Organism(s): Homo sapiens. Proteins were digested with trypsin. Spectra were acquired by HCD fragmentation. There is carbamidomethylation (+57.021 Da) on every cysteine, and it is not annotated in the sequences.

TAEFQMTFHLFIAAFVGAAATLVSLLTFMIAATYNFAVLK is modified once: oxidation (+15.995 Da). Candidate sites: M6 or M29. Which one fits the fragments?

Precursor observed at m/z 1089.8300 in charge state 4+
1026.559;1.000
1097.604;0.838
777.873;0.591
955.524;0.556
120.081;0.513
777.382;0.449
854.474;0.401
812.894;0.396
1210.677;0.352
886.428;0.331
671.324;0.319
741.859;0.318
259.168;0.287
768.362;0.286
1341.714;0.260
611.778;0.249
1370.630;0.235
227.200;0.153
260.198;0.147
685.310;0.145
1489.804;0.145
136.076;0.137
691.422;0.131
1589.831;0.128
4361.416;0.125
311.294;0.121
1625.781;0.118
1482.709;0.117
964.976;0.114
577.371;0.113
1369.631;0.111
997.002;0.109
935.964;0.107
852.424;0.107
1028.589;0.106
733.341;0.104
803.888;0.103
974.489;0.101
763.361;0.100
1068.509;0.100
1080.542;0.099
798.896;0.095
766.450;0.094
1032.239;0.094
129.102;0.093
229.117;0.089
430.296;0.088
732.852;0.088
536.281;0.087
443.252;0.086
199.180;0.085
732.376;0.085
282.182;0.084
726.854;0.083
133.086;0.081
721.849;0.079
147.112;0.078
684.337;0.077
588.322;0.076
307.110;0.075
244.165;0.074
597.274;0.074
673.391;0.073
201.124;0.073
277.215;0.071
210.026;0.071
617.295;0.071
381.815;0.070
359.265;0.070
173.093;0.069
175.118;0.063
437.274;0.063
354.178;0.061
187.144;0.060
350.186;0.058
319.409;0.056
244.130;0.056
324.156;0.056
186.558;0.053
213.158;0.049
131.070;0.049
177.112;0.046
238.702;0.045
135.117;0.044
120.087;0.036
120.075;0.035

Localization to M6 is in line with b13^2 at 777.382, b14^2 at 812.894 and b15^2 at 886.428; localization to M29 is not. The modification resides on M6; written in full, TAEFQM[+15.9949]TFHLFIAAFVGAAATLVSLLTFMIAATYNFAVLK.

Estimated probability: 90%
Fragment assignments:
m/z 120.081: immonium F
m/z 129.102: y1-H2O
m/z 136.076: immonium Y
m/z 147.112: y1
m/z 173.093: b2
m/z 201.124: int. SL
m/z 213.158: int. LV
m/z 244.130: int. AAT
m/z 260.198: y2
m/z 359.265: y3
m/z 430.296: y4
m/z 577.371: y5
m/z 611.778: b10^2
m/z 685.310: b11^2
m/z 691.422: y6
m/z 732.852: b12-H2O^2
m/z 733.341: b12-NH3^2
m/z 741.859: b12^2
m/z 768.362: b13-H2O^2
m/z 777.382: b13^2
m/z 803.888: b14-H2O^2
m/z 812.894: b14^2
m/z 854.474: y7
m/z 886.428: b15^2
m/z 935.964: b16^2
m/z 955.524: y8
m/z 1026.559: y9
m/z 1097.604: y10
m/z 1210.677: y11
m/z 1341.714: y12
m/z 1369.631: b11
m/z 1482.709: b12
m/z 1589.831: y14